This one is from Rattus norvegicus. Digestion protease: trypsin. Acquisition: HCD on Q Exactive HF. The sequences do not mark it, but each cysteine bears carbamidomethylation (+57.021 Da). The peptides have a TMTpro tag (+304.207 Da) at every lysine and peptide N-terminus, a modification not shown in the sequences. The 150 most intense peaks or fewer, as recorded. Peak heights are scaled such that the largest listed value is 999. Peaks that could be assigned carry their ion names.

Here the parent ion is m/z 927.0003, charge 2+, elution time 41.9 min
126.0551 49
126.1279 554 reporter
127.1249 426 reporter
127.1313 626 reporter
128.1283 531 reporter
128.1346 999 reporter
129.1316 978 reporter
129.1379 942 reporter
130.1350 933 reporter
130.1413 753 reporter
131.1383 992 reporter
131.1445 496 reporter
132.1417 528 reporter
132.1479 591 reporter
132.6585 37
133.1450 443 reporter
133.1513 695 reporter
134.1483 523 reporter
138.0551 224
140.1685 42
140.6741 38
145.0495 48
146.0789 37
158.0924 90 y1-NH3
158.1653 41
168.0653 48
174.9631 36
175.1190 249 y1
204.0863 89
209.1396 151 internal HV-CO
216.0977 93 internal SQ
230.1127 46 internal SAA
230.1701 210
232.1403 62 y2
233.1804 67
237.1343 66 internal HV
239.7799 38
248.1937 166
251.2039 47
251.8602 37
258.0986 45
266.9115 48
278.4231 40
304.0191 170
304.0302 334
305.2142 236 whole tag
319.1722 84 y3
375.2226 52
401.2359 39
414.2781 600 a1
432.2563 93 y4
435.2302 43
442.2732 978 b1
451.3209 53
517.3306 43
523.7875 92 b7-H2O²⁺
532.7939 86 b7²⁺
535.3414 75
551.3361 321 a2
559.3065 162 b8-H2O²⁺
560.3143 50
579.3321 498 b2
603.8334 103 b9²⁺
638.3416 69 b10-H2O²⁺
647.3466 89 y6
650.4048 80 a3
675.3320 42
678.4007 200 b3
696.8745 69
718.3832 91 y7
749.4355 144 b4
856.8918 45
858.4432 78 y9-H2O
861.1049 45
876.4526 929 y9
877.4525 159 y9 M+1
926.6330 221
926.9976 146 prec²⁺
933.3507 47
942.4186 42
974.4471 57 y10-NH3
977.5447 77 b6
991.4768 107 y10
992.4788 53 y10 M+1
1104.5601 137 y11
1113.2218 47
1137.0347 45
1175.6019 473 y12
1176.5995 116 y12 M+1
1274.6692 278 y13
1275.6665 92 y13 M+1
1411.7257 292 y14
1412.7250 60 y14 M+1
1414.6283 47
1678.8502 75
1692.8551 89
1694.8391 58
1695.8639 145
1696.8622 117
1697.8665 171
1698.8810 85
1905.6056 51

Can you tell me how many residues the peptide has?
15 amino acid residues.

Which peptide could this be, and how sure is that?
HHVALDSAASQLSGR
Chance of being right: 99%
Alternatives: -

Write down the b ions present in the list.
b1, b2, b3, b4, b6, b7 and b9.

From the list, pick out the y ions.
y1, y2, y3, y4, y6, y7, y9, y10, y11, y12, y13 and y14.

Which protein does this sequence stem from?
Receptor expression-enhancing protein 6 (Reep6, Q5XI60), residues 147 to 161.